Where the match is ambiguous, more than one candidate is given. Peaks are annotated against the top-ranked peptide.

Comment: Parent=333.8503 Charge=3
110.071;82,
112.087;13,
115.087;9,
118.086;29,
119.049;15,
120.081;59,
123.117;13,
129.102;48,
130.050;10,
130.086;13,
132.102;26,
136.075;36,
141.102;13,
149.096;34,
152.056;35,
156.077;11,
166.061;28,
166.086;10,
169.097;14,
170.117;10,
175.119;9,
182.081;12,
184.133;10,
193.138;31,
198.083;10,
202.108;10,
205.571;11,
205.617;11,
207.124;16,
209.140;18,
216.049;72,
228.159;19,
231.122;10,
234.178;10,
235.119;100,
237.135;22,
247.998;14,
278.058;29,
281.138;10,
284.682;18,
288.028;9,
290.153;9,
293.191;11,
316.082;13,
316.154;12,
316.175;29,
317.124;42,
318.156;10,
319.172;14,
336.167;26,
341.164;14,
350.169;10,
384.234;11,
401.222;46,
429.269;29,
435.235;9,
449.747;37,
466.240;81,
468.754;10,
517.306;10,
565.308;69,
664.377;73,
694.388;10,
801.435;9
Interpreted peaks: 110.071 = immonium H; 112.087 = immonium R-NH3; 120.081 = immonium F; 166.086 = y1; 318.156 = b3-H2O; 336.167 = b3; 401.222 = y7++; 435.235 = b4; 449.747 = y8++; 466.240 = y4; 565.308 = y5; 664.377 = y6; 801.435 = y7
Peptide candidates:
  TPHVVGSRF, probability 99%
Calculated monoisotopic mass: 998.5298 Da | Precursor mass error: -0.7 ppm | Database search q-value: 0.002 | Protein match: Mitochondrial potassium channel ATP-binding subunit (ABCB8, Q9NUT2) | Residues: 124-132 | Protein's organism: Homo sapiens | Order taken from the database: G6-R8

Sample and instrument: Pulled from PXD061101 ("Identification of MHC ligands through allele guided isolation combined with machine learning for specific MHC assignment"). Derived from Homo sapiens. The sample: strain: LP-1; material: cell line MHC class I immunopeptides; extract: 20% acetonitrile C18 elution. No enzymatic digestion preceded the measurement of these peptides. For these measurements the instrument was Q Exactive and fragmentation was done by HCD.